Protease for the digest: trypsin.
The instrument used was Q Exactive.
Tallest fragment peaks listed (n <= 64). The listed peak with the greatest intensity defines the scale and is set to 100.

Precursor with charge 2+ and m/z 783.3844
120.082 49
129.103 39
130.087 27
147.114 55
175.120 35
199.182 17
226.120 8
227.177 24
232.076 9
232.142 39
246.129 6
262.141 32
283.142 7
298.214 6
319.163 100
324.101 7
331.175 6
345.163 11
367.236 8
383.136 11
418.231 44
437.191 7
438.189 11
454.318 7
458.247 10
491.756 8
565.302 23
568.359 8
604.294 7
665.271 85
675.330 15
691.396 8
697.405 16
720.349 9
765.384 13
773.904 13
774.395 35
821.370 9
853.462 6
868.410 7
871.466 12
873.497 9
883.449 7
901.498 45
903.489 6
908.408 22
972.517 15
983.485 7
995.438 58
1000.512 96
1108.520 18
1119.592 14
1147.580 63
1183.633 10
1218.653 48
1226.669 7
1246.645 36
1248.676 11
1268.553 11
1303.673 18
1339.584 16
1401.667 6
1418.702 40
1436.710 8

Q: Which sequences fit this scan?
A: LLAC(cam)ISSRPGQC(triox)GR
ID confidence: 90%
Not ruled out: none

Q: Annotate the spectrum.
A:
y1 175.120
y2 232.142
y3 383.136
y6 665.271
y7 821.370
y8 908.408
y9 995.438
y10 1108.520
y11 1268.553
y12 1339.584
b2 227.177
b3 298.214
b4 458.247
b8 901.498
b11 1183.633
a2 199.182
a8 873.497
internal PGQ 283.142
internal SSR 331.175
internal LAC(cam) 345.163

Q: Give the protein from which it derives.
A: Small ribosomal subunit protein eS8z (RPS8A, Q93VG5), residues 182 to 195; the same sequence is also encoded elsewhere (other genes: 1).

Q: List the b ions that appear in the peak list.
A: b2, b3, b4, b8 and b11.